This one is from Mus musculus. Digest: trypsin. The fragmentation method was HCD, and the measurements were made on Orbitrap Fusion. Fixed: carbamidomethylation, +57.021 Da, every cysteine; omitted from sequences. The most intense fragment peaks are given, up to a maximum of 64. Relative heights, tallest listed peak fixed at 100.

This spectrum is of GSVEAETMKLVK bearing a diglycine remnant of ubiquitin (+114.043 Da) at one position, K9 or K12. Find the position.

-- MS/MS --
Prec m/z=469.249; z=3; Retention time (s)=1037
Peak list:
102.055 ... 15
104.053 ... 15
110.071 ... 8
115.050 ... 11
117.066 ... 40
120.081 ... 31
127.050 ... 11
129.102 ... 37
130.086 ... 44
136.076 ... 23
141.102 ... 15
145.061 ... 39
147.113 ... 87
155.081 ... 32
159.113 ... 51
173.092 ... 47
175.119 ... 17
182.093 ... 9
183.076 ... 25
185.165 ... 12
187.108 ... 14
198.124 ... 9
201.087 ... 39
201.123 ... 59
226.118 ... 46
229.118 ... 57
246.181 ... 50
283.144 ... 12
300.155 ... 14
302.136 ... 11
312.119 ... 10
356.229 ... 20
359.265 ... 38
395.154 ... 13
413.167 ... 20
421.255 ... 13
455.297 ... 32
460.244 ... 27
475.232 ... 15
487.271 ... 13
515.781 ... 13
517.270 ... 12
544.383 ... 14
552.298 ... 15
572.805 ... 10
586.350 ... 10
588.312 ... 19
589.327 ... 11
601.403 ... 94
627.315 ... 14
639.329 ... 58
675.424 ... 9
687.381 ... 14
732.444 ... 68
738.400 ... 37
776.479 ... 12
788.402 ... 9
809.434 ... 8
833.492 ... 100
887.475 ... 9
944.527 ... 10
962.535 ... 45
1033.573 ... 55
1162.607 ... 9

It is on K9, making the peptide GSVEAETMK[GG]LVK. On the basis of y1 at 147.113, y2 at 246.181 and y3 at 359.265, the site that fits is K9, not K12.

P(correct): 99%
Fragment annotation: 147.113 y1; 246.181 y2; 359.265 y3; 601.403 y4; 732.444 y5; 833.492 y6; 962.535 y7; 1033.573 y8; 1162.607 y9; 145.061 b2; 129.102 y1-H2O; 130.086 y1-NH3; 944.527 y7-H2O; 572.805 y9-H2O^2; 127.050 b2-H2O; 226.118 b3-H2O; 117.066 a2; 159.113 int. SV-CO; 173.092 int. EA-CO; 183.076 int. EA-H2O; 187.108 int. SV; 201.087 int. EA; 201.123 int. VE-CO; 229.118 int. VE; 300.155 int. VEA; 302.136 int. AET; 356.229 int. K[GG]L; 455.297 int. K[GG]LV; 475.232 int. TMK[GG]; 487.271 int. MK[GG]L; 102.055 immonium E; 104.053 immonium M